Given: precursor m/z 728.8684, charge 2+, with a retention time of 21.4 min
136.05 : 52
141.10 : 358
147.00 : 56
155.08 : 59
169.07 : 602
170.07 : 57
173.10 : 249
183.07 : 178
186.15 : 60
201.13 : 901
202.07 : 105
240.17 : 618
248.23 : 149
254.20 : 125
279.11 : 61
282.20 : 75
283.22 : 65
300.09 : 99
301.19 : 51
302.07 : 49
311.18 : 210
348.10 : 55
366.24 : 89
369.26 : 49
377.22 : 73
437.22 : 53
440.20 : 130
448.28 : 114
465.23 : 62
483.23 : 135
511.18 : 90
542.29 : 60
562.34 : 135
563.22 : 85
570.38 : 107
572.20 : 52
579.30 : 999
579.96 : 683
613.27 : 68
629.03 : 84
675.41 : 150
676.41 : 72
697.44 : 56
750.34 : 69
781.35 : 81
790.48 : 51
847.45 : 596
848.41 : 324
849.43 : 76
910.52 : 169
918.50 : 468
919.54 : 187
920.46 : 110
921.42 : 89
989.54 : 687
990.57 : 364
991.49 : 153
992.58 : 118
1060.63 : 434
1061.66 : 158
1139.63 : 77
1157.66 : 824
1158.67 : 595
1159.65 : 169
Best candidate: EAVPAAAGDINAETK
Match confidence: confident
Modified residues: none; Monoisotopic mass: 1455.7205 Da; Precursor error: +1.2 ppm; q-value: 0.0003; Protein: inorganic diphosphatase (ppaC, F4BW56); Organism: Methanothrix soehngenii; Neutral mass: 1455.722 Da; Residues whose order the peaks leave open: E1-A2
Fragment annotation: 147.00 -> y1, 173.10 -> a2, 183.07 -> b2-18, 201.13 -> b2, 248.23 -> y2, 282.20 -> b3-18, 300.09 -> b3, 369.26 -> a4, 377.22 -> y3, 440.20 -> a5, 448.28 -> y4, 562.34 -> y5, 570.38 -> y12-18^2, 579.30 -> y12^2, 629.03 -> y13^2, 675.41 -> y6, 676.41 -> y6 iso1, 790.48 -> y7, 847.45 -> y8, 848.41 -> y8 iso1, 918.50 -> y9, 919.54 -> y9 iso1, 989.54 -> y10, 990.57 -> y10 iso1, 1060.63 -> y11, 1061.66 -> y11 iso1, 1139.63 -> y12-18, 1157.66 -> y12, 1158.67 -> y12 iso1

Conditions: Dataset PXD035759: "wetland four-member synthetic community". Digested with trypsin. Instrument: LTQ Orbitrap Elite, HCD. Fragment m/z values are accurate only to about 0.5.